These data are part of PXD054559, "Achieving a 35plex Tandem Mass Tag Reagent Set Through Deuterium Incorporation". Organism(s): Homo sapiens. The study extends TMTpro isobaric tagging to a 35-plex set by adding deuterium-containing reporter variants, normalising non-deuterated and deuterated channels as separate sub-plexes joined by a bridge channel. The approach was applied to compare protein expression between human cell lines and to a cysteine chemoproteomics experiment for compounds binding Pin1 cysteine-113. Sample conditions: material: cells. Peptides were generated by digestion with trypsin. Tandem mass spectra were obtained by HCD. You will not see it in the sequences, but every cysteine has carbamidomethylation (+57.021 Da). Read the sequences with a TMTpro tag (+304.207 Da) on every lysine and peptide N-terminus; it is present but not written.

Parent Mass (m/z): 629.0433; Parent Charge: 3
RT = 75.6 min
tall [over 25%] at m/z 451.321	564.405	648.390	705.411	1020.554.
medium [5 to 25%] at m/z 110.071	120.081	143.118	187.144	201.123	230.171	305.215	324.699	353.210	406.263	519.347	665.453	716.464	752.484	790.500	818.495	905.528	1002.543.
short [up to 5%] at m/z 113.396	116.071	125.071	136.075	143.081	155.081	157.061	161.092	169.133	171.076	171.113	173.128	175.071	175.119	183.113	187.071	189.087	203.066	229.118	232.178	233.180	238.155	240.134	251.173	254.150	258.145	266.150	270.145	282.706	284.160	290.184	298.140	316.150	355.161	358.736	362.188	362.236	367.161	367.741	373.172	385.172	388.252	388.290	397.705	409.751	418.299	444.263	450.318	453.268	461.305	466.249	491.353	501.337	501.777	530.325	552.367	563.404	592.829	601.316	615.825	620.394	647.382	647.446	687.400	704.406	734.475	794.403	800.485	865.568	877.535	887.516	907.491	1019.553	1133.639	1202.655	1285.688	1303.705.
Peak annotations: y1 +K at 451.321; y2 +I at 564.405; y2^2+ at 282.706; y3 +T at 665.453; y4 +S at 752.484; y5 +L at 865.568; b1 +T at 406.263; b2 +L at 519.347; b3 +E at 648.390; b4 +G at 705.411; b5 +L at 818.495; b6 +S at 905.528; b7 +D at 1020.554; b8 +L at 1133.639; y3-H2O at 647.446; y4-H2O at 734.475; y4-H2O^2+ at 367.741; b2-H2O at 501.337; b4-H2O at 687.400; b5-H2O at 800.485; b6-H2O at 887.516; b7-H2O at 1002.543; b9-H2O at 1202.655; b10-H2O at 1303.705; a2 at 491.353; a3 at 620.394; a5 at 790.500; a6 at 877.535; int GL-CO at 143.118; int ST-CO at 161.092; int ST-H2O at 171.076; int GL at 171.113; int LS-CO at 173.128; int SD-CO at 175.071; int LS-H2O at 183.113; int EG at 187.071; int ST at 189.087; int LS at 201.123; int SD at 203.066; int DL at 229.118; int GLS-H2O at 240.134; int GLS at 258.145; int LSD-H2O at 298.140; int LSD at 316.150; int GLSD at 373.172; cleaved tag at 305.215
Peptide candidates:
1. TLEGLSDLSTIK [99%]
Modifications: only the fixed ones
Formula: C71[13C]14H147N15[15N]4O27
Theoretical neutral mass: 1884.1065 Da
Precursor error: +0.8 ppm
Explained intensity: 78%
Bond coverage: 11 of 11
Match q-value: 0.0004
Taxon: Homo sapiens
Observed mass: 1884.108 Da